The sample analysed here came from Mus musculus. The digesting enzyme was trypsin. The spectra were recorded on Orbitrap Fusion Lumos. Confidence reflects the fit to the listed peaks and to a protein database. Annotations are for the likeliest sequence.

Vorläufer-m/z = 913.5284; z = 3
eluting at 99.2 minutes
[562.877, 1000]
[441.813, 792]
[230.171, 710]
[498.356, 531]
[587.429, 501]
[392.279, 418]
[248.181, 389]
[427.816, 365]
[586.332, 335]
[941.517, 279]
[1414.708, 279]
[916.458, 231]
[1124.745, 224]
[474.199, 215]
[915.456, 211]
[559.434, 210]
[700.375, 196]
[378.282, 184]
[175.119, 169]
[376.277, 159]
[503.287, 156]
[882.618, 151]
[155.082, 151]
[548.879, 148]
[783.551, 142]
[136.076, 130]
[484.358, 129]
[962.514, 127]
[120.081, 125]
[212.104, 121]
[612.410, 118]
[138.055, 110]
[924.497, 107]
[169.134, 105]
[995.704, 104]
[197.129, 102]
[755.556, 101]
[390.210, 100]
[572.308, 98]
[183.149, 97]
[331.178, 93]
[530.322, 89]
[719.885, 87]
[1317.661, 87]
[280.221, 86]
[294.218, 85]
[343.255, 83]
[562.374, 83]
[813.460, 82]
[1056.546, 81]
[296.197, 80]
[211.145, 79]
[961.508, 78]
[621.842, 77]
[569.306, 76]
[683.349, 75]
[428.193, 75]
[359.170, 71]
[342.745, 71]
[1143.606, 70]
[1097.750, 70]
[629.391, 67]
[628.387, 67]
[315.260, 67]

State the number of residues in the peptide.
Number of residues: 21.

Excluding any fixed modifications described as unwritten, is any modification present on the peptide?
Yes. Reportable: a TMT 6/10/11-plex tag on the N-terminus and a TMT 6/10/11-plex tag on K1.

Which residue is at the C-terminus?
Arginine, written R.

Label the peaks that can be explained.
120.081 (imm. F) | 155.082 (internal-PG) | 169.134 (internal-PV-CO) | 175.119 (y1+) | 197.129 (internal-PV) | 212.104 (internal-NP) | 230.171 (intact tag) | 294.218 (b1++) | 296.197 (internal-PVV) | 342.745 (b2++) | 359.170 (internal-PGGF) | 390.210 (y3+) | 392.279 (b3++) | 441.813 (b4++) | 474.199 (internal-PGGFD) | 498.356 (b5++) | 559.434 (a1+) | 562.877 (b6++) | 569.306 (y5-NH3+) | 586.332 (y5+) | 587.429 (b1+) | 612.410 (b7++) | 683.349 (y6-NH3+) | 700.375 (y6+) | 755.556 (a3+) | 783.551 (b3+) | 813.460 (y7+) | 882.618 (b4+) | 924.497 (y8-NH3+) | 941.517 (y8+) | 995.704 (b5+) | 1056.546 (y9+) | 1124.745 (b6+) | 1317.661 (y12+) | 1414.708 (y13+)

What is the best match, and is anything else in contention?
(+229.16)-K(+229.16)PVVLEVTPGGFDQINPVTNR
Match probability: 99%

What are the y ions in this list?
y1, y3, y5, y6, y7, y8, y9, y12 and y13.

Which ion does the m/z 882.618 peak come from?
m/z 882.618 represents b4+, namely the first 4 residues (KPVV), charge 1+.

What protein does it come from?
DnaJ heat shock protein family (Hsp40) member C13 (Dnajc13, D4AFX7), residues 126 to 146.